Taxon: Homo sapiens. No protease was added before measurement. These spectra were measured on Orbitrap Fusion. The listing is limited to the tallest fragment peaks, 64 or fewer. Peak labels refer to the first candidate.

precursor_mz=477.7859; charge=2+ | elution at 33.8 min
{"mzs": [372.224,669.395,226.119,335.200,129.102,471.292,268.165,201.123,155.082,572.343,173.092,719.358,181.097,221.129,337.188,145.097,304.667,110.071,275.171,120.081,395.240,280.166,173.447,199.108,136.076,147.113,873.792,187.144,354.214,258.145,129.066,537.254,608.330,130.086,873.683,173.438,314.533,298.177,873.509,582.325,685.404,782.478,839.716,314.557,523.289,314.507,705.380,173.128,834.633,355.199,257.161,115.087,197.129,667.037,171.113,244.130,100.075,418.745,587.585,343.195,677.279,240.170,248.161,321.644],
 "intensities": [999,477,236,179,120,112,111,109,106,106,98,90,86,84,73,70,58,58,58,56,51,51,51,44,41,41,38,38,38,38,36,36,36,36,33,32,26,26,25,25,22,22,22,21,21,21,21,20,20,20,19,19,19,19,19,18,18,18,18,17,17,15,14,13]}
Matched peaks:
m/z 147.113: y1
m/z 275.171: y2
m/z 372.224: y3
m/z 471.292: y4
m/z 572.343: y5
m/z 669.395: y6
m/z 335.200: y6^2+
m/z 782.478: y7
m/z 173.092: b2
m/z 129.102: y1-H2O
m/z 130.086: y1-NH3
m/z 257.161: y2-H2O
m/z 258.145: y2-NH3
m/z 354.214: y3-H2O
m/z 355.199: y3-NH3
m/z 155.082: b2-H2O
m/z 268.165: b3-H2O
m/z 145.097: a2
m/z 171.113: int PT-CO
m/z 173.128: int TV-CO
m/z 181.097: int PT-H2O
m/z 197.129: int VP
m/z 199.108: int PT
m/z 201.123: int TV
m/z 226.119: int PQ
m/z 280.166: int PTV-H2O
m/z 298.177: int PTV
m/z 523.289: int PTVPQ
Best hit: ATLPTVPQK
Match probability: 99%
Also possible: nothing close
Molecular formula: C43H75N11O13 | Precursor error: +2.8 ppm | Backbone bonds with an ion: 7 of 8 | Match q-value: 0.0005 | Protein match: Transcription factor Sp2 (SP2, Q02086) | Position in protein: 329-337 | Taxon: Homo sapiens